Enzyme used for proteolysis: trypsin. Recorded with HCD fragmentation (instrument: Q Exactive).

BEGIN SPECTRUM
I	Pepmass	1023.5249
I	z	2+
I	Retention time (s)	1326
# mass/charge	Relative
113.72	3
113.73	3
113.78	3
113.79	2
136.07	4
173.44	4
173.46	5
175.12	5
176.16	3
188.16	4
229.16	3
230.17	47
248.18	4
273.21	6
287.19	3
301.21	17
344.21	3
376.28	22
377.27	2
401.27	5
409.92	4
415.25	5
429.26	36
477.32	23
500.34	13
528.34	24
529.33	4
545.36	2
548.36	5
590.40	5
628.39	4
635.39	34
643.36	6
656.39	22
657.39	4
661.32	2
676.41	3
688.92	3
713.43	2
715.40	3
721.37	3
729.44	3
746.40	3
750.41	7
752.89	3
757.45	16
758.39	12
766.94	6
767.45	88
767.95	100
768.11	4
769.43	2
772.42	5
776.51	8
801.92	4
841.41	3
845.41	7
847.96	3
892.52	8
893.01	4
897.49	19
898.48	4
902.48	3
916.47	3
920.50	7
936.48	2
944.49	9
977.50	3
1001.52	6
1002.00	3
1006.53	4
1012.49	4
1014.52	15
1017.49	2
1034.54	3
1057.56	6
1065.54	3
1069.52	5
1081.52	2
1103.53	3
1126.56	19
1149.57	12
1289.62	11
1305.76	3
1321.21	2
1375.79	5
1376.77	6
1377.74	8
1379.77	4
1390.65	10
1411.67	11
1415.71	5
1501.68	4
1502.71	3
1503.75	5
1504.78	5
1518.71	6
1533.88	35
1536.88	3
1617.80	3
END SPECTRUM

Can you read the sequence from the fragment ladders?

Precursor at m/z 1023.5249 and 2+, hence neutral mass 2045.035 Da.

The y series is read from the C-terminus and starts from water plus a proton (19.018):
y1 376.28: +357.26 = K(+229.16)
y2 477.32: +101.04 = T
y3 548.36: +71.04 = A
y4 635.39: +87.03 = S
y5 750.41: +115.02 = D
y6 897.49: +147.08 = F
y 1126.56: +229.07 = perhaps D + N (order unknown)
y 1289.62: +163.06 = Y
y 1390.65: +101.03 = T
y 1518.71: +128.06 = Q
y 1617.80: +99.09 = V
From the last y ion to the whole peptide (MH+): 428.24 = perhaps A + Q, after taking off the terminal +229.16 (order unknown)

b series, read from the N-terminus, starting from a proton (1.007):
b1 301.21: +300.20 = A with the terminal +229.16
b2 429.26: +128.05 = Q
b3 528.34: +99.08 = V
b4 656.39: +128.05 = Q
b5 757.45: +101.06 = T
b6 920.50: +163.05 = Y
b 1034.54: +114.04 = maybe N, or G + G
b 1149.57: +115.03 = D
b 1411.67: +262.10 = perhaps D + F, or M + M (order unknown)

Sequence with mass gaps: (+229.16)-AQVQTY{114.04}DFDSATK(+229.16).

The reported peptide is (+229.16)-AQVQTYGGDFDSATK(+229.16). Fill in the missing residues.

GG accounts for the 114.04 gap (calc. 114.043).
The whole peptide comes to 2045.047 Da, against 2045.035 measured.

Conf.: very strong
Labelled peaks:
y1 376.28
y2 477.32
y3 548.36
y4 635.39
y5 750.41
y6 897.49
y8 1069.52
y9 1126.56
y10 1289.62
y11 1390.65
y12 1518.71
y13 1617.80
b1 301.21
b2 429.26
b3 528.34
b4 656.39
b5 757.45
b6 920.50
b8 1034.54
b9 1149.57
b11 1411.67
y12-NH3 1501.68
b6-H2O 902.48
a1 273.21
a2 401.27
a3 500.34
a5 729.44
prec-H2O^2 1014.52
imm. Y 136.07
whole tag 230.17